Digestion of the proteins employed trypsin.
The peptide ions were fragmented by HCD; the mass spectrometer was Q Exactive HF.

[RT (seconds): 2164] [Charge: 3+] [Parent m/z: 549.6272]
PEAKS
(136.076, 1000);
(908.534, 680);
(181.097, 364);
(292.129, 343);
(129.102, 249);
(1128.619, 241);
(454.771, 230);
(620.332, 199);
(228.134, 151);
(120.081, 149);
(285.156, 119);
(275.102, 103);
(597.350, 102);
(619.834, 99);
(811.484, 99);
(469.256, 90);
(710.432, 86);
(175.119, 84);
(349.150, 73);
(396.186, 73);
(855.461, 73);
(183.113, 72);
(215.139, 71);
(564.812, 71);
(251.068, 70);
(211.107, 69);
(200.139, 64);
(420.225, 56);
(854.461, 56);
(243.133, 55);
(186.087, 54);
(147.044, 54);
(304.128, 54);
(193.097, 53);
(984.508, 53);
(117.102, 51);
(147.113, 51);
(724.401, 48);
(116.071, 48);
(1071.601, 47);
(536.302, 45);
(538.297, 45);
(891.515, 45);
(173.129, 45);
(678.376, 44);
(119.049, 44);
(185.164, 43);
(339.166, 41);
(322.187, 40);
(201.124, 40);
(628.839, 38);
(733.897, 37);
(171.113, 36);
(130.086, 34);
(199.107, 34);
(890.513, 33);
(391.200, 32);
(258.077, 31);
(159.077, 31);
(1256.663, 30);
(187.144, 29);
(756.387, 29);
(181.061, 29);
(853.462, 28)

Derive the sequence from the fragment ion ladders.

In neutral form, the 3+ precursor at m/z 549.6272 has a mass of 1645.860 Da.

Start at 19.018 (water plus a proton) and follow the y series from the C-terminus:
y1 175.119: +156.101 = R
y2 322.187: +147.068 = F
y3 469.256: +147.069 = F
y4 597.350: +128.094 = K
y5 710.432: +113.082 = L/I
y6 811.484: +101.052 = T
y7 908.534: +97.050 = P
y8 1071.601: +163.067 = Y
y9 1128.619: +57.018 = G
From the last y ion up to MH+: 518.25 = a gap that this step does not resolve

We read the b series from the N-terminus, starting from a proton (1.007):
b2 292.129: +291.122 = tentatively Q + Y, order unknown
b3 391.200: +99.071 = V

The complement of y 1128.619 lies 128.06 from b 391.200: Q

From these steps alone: (291.122 Da)VQGYPTLKFFR. Mass does not tell L from I, so L stands for either.

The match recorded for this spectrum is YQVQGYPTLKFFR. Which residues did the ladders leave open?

291.122 = YQ (calculated 291.122)
Its calculated mass is 1645.862 Da, and the precursor gives 1645.860.

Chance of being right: 99%
Fragment assignments: {"175.12": "y1", "322.19": "y2", "469.26": "y3", "597.35": "y4", "710.43": "y5", "811.48": "y6", "908.53": "y7", "454.77": "y7^2", "1071.60": "y8", "536.30": "y8^2", "1128.62": "y9", "564.81": "y9^2", "628.84": "y10^2", "678.38": "y11^2", "292.13": "b2", "391.20": "b3", "891.52": "y7-NH3", "619.83": "y10-H2O^2", "620.33": "y10-NH3^2", "733.90": "y12-NH3^2", "275.10": "b2-NH3", "171.11": "internal PT-CO", "181.10": "internal PT-H2O", "186.09": "internal QG", "187.14": "internal TL-CO", "199.11": "internal PT", "200.14": "internal QV-CO", "215.14": "internal TL", "228.13": "internal QV", "285.16": "internal VQG", "349.15": "internal QGY", "120.08": "immonium F", "136.08": "immonium Y"}